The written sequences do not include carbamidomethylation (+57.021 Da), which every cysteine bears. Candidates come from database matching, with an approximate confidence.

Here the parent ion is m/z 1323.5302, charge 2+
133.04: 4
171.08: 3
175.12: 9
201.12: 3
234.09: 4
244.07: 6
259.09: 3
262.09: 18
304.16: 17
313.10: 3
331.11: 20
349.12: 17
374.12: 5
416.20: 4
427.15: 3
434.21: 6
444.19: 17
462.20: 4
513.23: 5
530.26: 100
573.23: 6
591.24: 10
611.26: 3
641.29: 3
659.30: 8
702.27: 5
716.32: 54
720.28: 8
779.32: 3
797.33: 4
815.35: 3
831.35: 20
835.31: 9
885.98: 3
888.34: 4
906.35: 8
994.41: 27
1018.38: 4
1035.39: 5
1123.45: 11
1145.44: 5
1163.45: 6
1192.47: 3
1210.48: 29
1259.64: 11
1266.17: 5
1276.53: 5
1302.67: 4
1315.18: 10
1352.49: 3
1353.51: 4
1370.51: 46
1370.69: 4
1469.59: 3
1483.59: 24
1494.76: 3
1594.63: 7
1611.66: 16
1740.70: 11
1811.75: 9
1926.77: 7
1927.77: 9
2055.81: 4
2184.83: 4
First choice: CTSLEEDAEQLCSEYDGEPEER
How sure: 0.99
Mods: only the fixed ones
Molecular formula: C105H160N28O48S2
Monoisotopic mass: 2645.0381 Da
Precursor mass error: +2.9 ppm
Backbone bonds with an ion: 19 of 21
From protein: Spectrin beta chain (LOC116290061, A0A6P8HCV3)
Position in protein: 1055-1076
Neutral mass: 2645.046 Da
Interpreted peaks: 133.04 [a1], 175.12 [y1], 201.12 [internal-SL], 234.09 [a2], 244.07 [b2-H2O], 259.09 [internal-EE], 262.09 [b2], 304.16 [y2], 331.11 [b3-H2O], 349.12 [b3], 374.12 [internal-EED], 434.21 [a4], 444.19 [b4-H2O], 462.20 [b4], 513.23 [y4-NH3], 530.26 [y4], 573.23 [b5-H2O], 591.24 [b5], 641.29 [y5-H2O], 659.30 [y5], 702.27 [b6-H2O], 716.32 [y6], 720.28 [b6], 797.33 [y13-H2O 2+], 831.35 [y7], 835.31 [b7], 888.34 [b8-H2O], 906.35 [b8], 994.41 [y8], 1035.39 [b9], 1123.45 [y9], 1145.44 [b10-H2O], 1163.45 [b10], 1192.47 [y10-H2O], 1210.48 [y10], 1276.53 [b11], 1352.49 [y11-H2O], 1370.51 [y11], 1483.59 [y12], 1594.63 [y13-NH3], 1611.66 [y13], 1740.70 [y14], 1811.75 [y15], 1926.77 [y16], 1927.77 [y16 isotope], 2055.81 [y17], 2184.83 [y18]

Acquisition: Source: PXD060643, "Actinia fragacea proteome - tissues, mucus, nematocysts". Sample source (organism): Actinia fragacea. The sample: material: nematocysts; extract: SDT buffer protein extract, trypsin digest. The digest was prepared with trypsin. Instrument for these spectra: Q Exactive HF.